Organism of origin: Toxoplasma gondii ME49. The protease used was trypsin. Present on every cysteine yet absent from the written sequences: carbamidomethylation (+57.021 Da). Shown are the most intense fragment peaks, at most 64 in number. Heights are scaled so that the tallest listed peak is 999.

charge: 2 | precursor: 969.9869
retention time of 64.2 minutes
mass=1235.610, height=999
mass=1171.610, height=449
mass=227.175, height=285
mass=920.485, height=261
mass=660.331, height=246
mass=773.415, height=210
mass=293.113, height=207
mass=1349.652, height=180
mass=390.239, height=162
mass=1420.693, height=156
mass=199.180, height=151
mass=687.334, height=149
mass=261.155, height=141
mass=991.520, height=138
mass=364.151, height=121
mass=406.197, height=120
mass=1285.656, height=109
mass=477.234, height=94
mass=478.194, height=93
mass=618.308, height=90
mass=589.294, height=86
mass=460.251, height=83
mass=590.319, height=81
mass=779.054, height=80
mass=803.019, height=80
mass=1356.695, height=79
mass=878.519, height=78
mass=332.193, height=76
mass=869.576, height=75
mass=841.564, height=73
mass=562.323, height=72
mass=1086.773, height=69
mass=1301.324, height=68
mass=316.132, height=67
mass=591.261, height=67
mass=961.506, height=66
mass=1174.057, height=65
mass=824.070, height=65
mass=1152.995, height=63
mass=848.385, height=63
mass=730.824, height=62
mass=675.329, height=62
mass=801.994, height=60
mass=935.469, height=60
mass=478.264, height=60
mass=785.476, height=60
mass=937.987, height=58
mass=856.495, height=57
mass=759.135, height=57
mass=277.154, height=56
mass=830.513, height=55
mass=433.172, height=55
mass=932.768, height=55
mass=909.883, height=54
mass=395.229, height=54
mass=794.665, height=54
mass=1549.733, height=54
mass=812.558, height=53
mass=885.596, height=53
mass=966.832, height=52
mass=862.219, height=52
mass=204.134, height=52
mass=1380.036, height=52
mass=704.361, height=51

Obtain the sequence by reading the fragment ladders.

For the precursor at m/z 969.9869 in charge state 2+, the neutral mass is 1937.959 Da.

For the y series, read from the C-terminus and start from water plus a proton (19.018):
y2 204.134: +185.116 = a gap that may be G + K (this step gives no order)
y3 261.155: +57.021 = G
y4 332.193: +71.038 = A
y5 460.251: +128.058 = Q
y6 589.294: +129.043 = E
y7 660.331: +71.037 = A
y8 773.415: +113.084 = L/I
y9 920.485: +147.070 = F
y10 991.520: +71.035 = A
y12 1235.610: +244.090 = a gap that may be M(+15.99) + P (this step gives no order)
y13 1349.652: +114.042 = N
y14 1420.693: +71.041 = A
y15 1549.733: +129.040 = E
Subtract the last y ion from the whole peptide (MH+): 389.23 = unidentified residues

From a start of one proton (1.007), the b ions read from the N-terminal end:
b2 227.175: +226.168 = possibly L/I + L/I
b3 390.239: +163.064 = Y
b5 590.319: +200.080 = a gap that may be A + E (this step gives no order)
b6 704.361: +114.042 = N

Sequence with mass gaps: <gap 226.168>YEAN<gap 244.090>AFLAEQAG<gap 185.116>. L stands for leucine or isoleucine, which have the same mass.

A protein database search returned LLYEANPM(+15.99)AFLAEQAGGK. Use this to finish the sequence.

226.168 = LL (calculated 226.168)
244.090 = PM(+15.99) (calculated 244.088)
185.116 = GK (calculated 185.116)
The whole peptide comes to 1937.956 Da, against 1937.959 measured.

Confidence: firm
Fragment annotation:
- a2, 199.18
- y2, 204.13
- b2, 227.18
- y3, 261.16
- int(LY), 277.15
- int(YE), 293.11
- int(PM(+15.99)A), 316.13
- y4, 332.19
- int(YEA), 364.15
- b3, 390.24
- int(LYE), 406.20
- y5, 460.25
- int(LYEA), 477.23
- int(YEAN), 478.19
- a5, 562.32
- y6, 589.29
- b5, 590.32
- y12++, 618.31
- y7, 660.33
- y13++, 675.33
- b6-NH3, 687.33
- b6, 704.36
- y8, 773.42
- y16-NH3++, 848.39
- y9, 920.49
- precursor-CH4SO++, 937.99
- y10, 991.52
- y12-CH4SO, 1171.61
- y12, 1235.61
- y13-CH4SO, 1285.66
- y13, 1349.65
- y14-CH4SO, 1356.70
- y14, 1420.69
- y15, 1549.73